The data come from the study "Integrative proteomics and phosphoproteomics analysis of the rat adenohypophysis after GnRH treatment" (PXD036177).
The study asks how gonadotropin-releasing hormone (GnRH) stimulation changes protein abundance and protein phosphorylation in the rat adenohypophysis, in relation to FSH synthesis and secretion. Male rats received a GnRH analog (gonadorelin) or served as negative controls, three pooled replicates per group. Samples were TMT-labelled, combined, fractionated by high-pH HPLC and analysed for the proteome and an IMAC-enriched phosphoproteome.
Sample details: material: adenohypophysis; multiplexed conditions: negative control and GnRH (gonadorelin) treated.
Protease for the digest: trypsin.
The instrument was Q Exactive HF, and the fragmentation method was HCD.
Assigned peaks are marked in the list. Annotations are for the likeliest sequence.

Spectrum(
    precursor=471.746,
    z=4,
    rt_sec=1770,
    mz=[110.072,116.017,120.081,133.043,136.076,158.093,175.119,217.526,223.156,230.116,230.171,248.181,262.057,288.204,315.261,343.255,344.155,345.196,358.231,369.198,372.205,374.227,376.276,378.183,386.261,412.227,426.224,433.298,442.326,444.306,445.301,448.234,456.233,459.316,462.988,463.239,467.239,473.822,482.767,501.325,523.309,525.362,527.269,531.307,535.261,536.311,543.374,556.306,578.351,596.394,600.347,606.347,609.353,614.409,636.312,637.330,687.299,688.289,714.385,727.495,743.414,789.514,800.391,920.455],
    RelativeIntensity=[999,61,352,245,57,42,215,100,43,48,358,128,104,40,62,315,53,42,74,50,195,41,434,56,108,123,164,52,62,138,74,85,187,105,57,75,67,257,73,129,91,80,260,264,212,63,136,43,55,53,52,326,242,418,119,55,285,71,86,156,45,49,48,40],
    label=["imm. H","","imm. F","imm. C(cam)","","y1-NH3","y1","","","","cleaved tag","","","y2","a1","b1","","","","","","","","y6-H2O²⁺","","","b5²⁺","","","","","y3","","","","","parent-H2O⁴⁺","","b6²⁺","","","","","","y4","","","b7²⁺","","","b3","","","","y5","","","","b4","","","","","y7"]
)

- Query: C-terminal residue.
  Arginine (R).

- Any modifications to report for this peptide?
  Yes, report a TMT 6/10/11-plex tag on the N-terminus, carbamidomethylation on C3 and carbamidomethylation on C11.

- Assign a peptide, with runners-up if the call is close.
  (tmt)-LPC(cam)NHIFHTSC(cam)LR
P(correct): 99%
Another precursor seems to contribute: (tmt)-LVTALC(cam)ASGHR, charge 3, m/z 471.93; its peaks: y3 369.198, b2 442.326, y4 456.233, y5 527.269, b3 543.374, b4 614.409, y6 687.299, b5 727.495, y7 800.391